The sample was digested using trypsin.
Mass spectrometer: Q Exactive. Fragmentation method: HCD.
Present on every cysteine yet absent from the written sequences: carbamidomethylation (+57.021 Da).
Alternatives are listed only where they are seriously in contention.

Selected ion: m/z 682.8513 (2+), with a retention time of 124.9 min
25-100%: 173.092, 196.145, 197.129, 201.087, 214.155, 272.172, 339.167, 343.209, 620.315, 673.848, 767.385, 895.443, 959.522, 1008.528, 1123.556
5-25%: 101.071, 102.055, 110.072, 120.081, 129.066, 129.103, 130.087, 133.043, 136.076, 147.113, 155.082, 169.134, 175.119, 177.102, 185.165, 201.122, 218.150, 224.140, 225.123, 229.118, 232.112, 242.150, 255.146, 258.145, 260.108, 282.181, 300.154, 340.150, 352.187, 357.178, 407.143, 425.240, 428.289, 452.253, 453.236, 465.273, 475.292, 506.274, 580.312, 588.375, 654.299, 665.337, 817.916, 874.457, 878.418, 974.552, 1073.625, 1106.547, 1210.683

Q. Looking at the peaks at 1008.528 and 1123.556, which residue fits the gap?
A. The peaks are 115.028 apart, matching aspartate (D) with residue mass 115.027.

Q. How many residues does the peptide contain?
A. Residue count: 11.

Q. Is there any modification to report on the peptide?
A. The answer is no.

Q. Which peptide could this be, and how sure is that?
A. {"QIDLQFNYAPR": "95%"}

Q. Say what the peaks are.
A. 175.119: y(1); 272.172: y(2); 343.209: y(3); 506.274: y(4); 620.315: y(5); 767.385: y(6); 895.443: y(7); 1008.528: y(8); 1123.556: y(9); 242.150: b(2); 357.178: b(3); 255.146: y(2)-NH3; 878.418: y(7)-NH3; 224.140: b(2)-H2O; 225.123: b(2)-NH3; 339.167: b(3)-H2O; 340.150: b(3)-NH3; 452.253: b(4)-H2O; 453.236: b(4)-NH3; 580.312: b(5)-H2O; 101.071: a(1); 214.155: a(2); 673.848: precursor-H2O++; 201.122: int. ID-CO; 229.118: int. ID; 120.081: immonium F; 136.076: immonium Y